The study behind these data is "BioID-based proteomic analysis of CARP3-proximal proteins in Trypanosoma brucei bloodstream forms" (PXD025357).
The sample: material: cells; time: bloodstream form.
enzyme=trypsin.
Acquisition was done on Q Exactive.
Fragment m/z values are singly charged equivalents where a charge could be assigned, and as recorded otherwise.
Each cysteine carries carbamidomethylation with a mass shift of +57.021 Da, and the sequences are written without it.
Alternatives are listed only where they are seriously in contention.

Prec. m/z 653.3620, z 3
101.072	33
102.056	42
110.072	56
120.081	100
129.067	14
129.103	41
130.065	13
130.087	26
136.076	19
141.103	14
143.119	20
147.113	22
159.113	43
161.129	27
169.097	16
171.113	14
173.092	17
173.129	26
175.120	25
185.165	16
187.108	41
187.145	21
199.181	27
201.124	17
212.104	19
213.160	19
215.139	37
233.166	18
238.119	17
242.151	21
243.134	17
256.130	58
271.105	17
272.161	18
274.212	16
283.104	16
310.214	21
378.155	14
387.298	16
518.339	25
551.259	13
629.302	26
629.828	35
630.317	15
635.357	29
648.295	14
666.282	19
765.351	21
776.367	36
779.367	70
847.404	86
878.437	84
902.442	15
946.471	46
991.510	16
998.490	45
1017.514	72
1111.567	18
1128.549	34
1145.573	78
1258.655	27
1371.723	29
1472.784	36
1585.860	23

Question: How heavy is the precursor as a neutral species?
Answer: Subtract 1.00728 from the m/z and multiply the result by 3: 1957.064 Da.

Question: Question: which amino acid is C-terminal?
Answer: Arginine, i.e. R.

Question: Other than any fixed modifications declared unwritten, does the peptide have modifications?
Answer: No reportable modification.

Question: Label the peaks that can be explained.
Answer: 175.12 [y1 +R], 629.30 [y5], 776.37 [y6 +F], 847.40 [y7 +A], 946.47 [y8 +V], 1017.51 [y9 +A], 1145.57 [y10 +Q], 1258.66 [y11 +L], 629.83 [y11++], 1371.72 [y12 +L], 1472.78 [y13 +T], 1585.86 [y14 +L], 187.11 [b2 +VS], 1128.55 [y10-NH3], 169.10 [b2-H2O], 256.13 [b3-H2O], 159.11 [a2], 143.12 [int AV-CO], 171.11 [int AV], 185.17 [int VL-CO], 187.15 [int LT-CO], 213.16 [int VL], 215.14 [int LT], 242.15 [int LQ], 101.07 [Q immonium], 102.06 [E immonium], 110.07 [H immonium], 120.08 [F immonium]

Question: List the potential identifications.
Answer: VSSVLTLLQAVAFHESTR
Match probability: 0.99
Runners-up: nothing close

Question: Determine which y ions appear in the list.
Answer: y1, y5, y6, y7, y8, y9, y10, y11, y12, y13 and y14.

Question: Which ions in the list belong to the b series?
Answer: b2.

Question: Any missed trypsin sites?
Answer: There are none.

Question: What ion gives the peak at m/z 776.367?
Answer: The m/z 776.367 peak is y6, meaning the last 6 residues (FHESTR), charge 1+.